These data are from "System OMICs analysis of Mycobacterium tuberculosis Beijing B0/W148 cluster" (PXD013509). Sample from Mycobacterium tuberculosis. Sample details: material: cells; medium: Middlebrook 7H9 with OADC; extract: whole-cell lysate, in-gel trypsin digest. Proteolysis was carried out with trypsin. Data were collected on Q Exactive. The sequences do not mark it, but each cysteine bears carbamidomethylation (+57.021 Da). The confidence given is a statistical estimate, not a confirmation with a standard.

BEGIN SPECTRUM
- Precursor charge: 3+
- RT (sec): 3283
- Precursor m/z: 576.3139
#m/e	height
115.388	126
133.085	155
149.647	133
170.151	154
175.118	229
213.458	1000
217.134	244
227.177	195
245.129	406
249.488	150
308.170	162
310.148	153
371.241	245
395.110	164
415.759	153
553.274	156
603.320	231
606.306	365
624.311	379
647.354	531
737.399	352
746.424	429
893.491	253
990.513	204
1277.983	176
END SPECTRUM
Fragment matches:
647.35 y5
746.42 y6
245.13 internal PF
624.31 b7
606.31 b7-H2O
737.40 b8
893.49 y7
371.24 y3
217.13 internal PF-CO
175.12 y1
308.17 b3
553.27 b6
Assignment: AVHASSAIPFVFEPVR (99%)
Modifications: none; Molecular formula: C81H123N21O21; Theoretical neutral mass: 1725.9202 Da; Share of listed intensity explained: 56%; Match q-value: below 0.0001; Residues the ladder does not order: A1-H3, A4-S6, F12-E13, P14-V15